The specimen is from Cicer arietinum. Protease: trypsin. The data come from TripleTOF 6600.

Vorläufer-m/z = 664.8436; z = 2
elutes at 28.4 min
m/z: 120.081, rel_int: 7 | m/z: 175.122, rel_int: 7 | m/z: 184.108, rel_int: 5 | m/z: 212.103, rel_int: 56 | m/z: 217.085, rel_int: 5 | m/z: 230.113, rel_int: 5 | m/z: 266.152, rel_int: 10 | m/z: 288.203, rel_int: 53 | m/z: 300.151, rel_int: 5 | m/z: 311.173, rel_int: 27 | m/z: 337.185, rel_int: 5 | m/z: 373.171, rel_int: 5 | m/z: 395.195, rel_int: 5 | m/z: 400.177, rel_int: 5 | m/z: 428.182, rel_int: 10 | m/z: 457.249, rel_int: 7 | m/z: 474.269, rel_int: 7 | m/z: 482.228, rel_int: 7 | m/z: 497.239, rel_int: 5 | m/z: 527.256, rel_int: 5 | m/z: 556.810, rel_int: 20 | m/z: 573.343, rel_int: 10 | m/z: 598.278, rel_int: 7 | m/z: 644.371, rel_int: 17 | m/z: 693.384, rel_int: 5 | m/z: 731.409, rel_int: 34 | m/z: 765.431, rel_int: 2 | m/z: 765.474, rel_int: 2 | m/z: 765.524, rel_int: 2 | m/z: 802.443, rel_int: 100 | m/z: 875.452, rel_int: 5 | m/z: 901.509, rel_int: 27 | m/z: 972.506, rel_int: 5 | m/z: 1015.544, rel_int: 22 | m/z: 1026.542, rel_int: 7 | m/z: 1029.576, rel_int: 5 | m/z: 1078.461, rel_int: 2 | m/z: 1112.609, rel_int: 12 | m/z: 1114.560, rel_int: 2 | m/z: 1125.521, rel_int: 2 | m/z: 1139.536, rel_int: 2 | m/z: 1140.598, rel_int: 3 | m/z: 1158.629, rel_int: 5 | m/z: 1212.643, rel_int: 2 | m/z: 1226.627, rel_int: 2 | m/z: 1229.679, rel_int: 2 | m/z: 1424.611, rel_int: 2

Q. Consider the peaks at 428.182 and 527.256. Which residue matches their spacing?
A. The distance between the peaks is 99.074, which fits the residue mass of valine (V), 99.068.

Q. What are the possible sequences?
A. TDPNVASAVADLR
Estimated probability: 0.99
Close rivals: none

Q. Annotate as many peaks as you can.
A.
175.122  y1
184.108  internal PN-CO
212.103  internal PN
217.085  b2
230.113  internal ASA
288.203  y2
311.173  internal PNV
428.182  b4
457.249  y4-NH3
474.269  y4
527.256  b5
556.810  y11^2
573.343  y5
598.278  b6
644.371  y6
731.409  y7
802.443  y8
901.509  y9
1015.544  y10
1112.609  y11

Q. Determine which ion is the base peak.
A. The ion observed at m/z 802.443 is y8. It represents the last 8 residues (ASAVADLR), charge 1+.